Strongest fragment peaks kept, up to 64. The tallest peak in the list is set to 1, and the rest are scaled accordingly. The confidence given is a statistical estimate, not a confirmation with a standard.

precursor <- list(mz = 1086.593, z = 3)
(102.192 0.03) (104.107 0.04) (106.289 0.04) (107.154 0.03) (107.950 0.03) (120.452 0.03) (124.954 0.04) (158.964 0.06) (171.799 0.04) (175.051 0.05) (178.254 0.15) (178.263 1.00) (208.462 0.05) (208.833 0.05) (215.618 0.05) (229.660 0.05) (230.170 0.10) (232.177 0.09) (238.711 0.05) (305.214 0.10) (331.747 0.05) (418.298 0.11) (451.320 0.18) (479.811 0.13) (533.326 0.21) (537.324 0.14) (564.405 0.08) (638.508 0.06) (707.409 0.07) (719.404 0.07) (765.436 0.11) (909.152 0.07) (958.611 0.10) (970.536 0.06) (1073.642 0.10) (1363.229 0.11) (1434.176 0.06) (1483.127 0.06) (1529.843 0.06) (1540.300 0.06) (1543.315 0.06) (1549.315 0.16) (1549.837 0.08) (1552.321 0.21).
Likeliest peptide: (tmtpro)-IDWFK(tmtpro)DEADVLEDDRTHIK(tmtpro)
Estimated confidence: 99%
PTMs: a TMTpro tag on the N-terminus, a TMTpro tag on K5 and a TMTpro tag on K19
Share of listed intensity explained: 37%
Taxon: Mus musculus
Stretches of unproven order: F4-D6, E7-D9, V10-D13, R15-H17
Fragment assignments:
(102.192 0.03) [unassigned] (104.107 0.04) [unassigned] (106.289 0.04) [unassigned] (107.154 0.03) [unassigned] (107.950 0.03) [unassigned] (120.452 0.03) [unassigned] (124.954 0.04) [unassigned] (158.964 0.06) [unassigned] (171.799 0.04) [unassigned] (175.051 0.05) [unassigned] (178.254 0.15) [unassigned] (178.263 1.00) [unassigned] (208.462 0.05) [unassigned] (208.833 0.05) [unassigned] (215.618 0.05) [unassigned] (229.660 0.05) [unassigned] (230.170 0.10) [unassigned] (232.177 0.09) [unassigned] (238.711 0.05) [unassigned] (305.214 0.10) [cleaved tag] (331.747 0.05) [unassigned] (418.298 0.11) [b1] (451.320 0.18) [y1] (479.811 0.13) [y5²⁺] (533.326 0.21) [b2] (537.324 0.14) [y6²⁺] (564.405 0.08) [y2] (638.508 0.06) [unassigned] (707.409 0.07) [b6²⁺] (719.404 0.07) [b3] (765.436 0.11) [y10²⁺] (909.152 0.07) [y17³⁺] (958.611 0.10) [y5] (970.536 0.06) [unassigned] (1073.642 0.10) [y6] (1363.229 0.11) [y17²⁺] (1434.176 0.06) [unassigned] (1483.127 0.06) [unassigned] (1529.843 0.06) [y10] (1540.300 0.06) [unassigned] (1543.315 0.06) [unassigned] (1549.315 0.16) [unassigned] (1549.837 0.08) [unassigned] (1552.321 0.21) [unassigned].

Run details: Sample: Mus musculus. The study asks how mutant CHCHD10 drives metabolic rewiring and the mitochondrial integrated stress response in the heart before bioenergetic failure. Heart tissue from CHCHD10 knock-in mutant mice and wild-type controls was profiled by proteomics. Recorded for this sample: material: heart. Digest: trypsin. Acquired on Orbitrap Fusion Lumos with HCD.